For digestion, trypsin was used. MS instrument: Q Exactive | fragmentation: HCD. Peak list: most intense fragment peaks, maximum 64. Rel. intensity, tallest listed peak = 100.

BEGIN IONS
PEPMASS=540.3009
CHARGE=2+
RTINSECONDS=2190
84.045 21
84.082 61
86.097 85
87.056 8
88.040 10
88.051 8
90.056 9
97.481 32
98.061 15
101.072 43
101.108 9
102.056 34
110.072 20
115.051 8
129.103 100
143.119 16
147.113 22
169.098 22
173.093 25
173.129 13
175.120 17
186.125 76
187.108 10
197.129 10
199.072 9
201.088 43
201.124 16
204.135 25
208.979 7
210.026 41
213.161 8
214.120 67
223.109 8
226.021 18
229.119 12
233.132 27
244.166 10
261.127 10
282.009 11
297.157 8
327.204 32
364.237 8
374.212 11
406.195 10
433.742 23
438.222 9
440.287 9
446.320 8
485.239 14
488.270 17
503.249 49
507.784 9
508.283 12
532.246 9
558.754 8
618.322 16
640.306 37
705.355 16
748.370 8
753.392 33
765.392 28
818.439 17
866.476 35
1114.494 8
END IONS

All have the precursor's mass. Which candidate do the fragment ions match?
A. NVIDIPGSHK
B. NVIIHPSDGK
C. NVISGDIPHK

Option: B; peptide: NVIIHPSDGK.

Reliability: 99%
Annotation: 84.082 -> immonium K-NH3, 86.097 -> immonium L/I, 87.056 -> a1+, 88.040 -> immonium D, 101.108 -> immonium K, 110.072 -> immonium H, 129.103 -> y1-H2O+, 147.113 -> y1+, 186.125 -> a2+, 187.108 -> y2-NH3+, 204.135 -> y2+, 214.120 -> b2+, 327.204 -> b3+, 364.237 -> int(IIH), 406.195 -> y4+, 433.742 -> y8++, 440.287 -> b4+, 485.239 -> y5-H2O+, 503.249 -> y5+, 640.306 -> y6+, 753.392 -> y7+, 866.476 -> y8+